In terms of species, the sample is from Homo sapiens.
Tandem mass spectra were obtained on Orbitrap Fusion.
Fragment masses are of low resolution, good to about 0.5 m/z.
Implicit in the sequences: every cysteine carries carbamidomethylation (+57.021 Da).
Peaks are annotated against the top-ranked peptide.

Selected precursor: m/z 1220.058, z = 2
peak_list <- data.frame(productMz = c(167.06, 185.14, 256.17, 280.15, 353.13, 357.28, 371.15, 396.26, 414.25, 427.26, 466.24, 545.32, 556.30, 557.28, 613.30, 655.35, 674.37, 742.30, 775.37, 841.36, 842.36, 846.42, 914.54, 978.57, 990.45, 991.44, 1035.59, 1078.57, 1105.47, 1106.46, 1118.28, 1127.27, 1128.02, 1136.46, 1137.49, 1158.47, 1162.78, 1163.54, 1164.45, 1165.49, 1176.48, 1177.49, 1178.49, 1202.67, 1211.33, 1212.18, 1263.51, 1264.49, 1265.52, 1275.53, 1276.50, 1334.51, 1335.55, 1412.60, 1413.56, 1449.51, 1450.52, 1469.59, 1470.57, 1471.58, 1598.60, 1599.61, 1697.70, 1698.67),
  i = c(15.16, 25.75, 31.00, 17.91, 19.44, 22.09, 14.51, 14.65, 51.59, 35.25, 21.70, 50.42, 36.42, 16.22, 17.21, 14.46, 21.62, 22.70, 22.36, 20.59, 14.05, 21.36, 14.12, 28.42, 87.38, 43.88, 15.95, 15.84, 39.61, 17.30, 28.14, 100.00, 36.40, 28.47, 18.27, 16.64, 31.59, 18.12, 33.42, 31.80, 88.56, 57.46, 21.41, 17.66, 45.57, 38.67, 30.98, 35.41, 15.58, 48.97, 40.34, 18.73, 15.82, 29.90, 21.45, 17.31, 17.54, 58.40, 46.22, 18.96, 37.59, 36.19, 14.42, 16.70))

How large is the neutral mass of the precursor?
From (m/z − 1.00728) × 2 we get 2438.101 Da.

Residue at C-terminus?
K = lysine.

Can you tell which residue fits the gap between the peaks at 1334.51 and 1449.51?
The observed gap, 115.00, agrees with the residue mass of aspartate (D), 115.03.

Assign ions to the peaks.
mz,ion
1127.27,y22(2+)
1176.48,y12
990.45,y10
1469.59,y15
1177.49,y12 13C
414.25,y4
545.32,y5
1275.53,y13
1470.57,y15 13C
1211.33,prec-18(2+)
991.44,y10 13C
1276.50,y13 13C
1105.47,y11
1598.60,y16
1599.61,y16 13C
1164.45,b11
1162.78,y23(2+)
256.17,y2
1263.51,b12
1412.60,y14
1136.46,a11
978.57,y19(2+)
742.30,b7
775.37,y7
357.28,y3
466.24,b5-18
674.37,y6
1413.56,y14 13C
846.42,y8
841.36,b8
353.13,b4-18
1334.51,b13
1450.52,b14 13C
1449.51,b14
1106.46,y11 13C
613.30,b6
1698.67,y17 13C
1158.47,y12-18
1078.57,y21(2+)
1335.55,b13 13C
396.26,y4-18
371.15,b4
1697.70,y17
842.36,b8 13C

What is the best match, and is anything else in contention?
  DAPSLEEVEGHVADGSATEMGTTK(+8) [99%]

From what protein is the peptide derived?
Condensin complex subunit 2 (NCAPH, Q15003), residues 186 to 209.

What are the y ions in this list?
y2, y3, y4, y5, y6, y7, y8, y10, y11, y12, y13, y14, y15, y16, y17, y19, y21, y22 and y23.

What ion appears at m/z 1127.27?
m/z 1127.27 is labelled y22(2+), which refers to the last 22 residues (PSLEEVEGHVADGSATEMGTTK), charge 2+.